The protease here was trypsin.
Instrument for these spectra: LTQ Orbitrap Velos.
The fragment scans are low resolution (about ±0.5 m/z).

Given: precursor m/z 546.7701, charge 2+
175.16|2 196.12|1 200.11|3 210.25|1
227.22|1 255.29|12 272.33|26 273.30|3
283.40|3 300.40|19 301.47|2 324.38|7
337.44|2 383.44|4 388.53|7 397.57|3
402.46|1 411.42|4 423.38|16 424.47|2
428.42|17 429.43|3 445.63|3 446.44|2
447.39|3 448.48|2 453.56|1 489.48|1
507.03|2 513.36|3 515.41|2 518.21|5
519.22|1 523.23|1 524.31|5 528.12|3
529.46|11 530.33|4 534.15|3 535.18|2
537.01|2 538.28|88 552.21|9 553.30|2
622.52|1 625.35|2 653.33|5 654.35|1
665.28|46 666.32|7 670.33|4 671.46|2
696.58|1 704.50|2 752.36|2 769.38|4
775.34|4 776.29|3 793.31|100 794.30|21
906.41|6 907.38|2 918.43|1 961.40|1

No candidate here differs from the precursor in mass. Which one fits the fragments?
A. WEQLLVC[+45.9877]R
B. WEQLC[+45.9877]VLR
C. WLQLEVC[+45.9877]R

Selected: C, WLQLEVC[+45.9877]R. b and y ions that find a matching peak: 8 for A, 4 for B and 14 for C.

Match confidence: 0.99
Fragment matches: 793.31 y6, 665.28 y5, 272.33 a2, 794.30 y6 isotope, 552.21 y4, 666.32 y5 isotope, 906.41 y7, 524.31 b4-NH3, 653.33 b5-NH3, 670.33 b5, 775.34 y6-H2O, 769.38 b6, 513.36 a4, 534.15 y4-H2O, 752.36 b6-NH3, 553.30 y4 isotope, 671.46 b5 isotope, 907.38 y7 isotope, 654.35 b5-NH3 isotope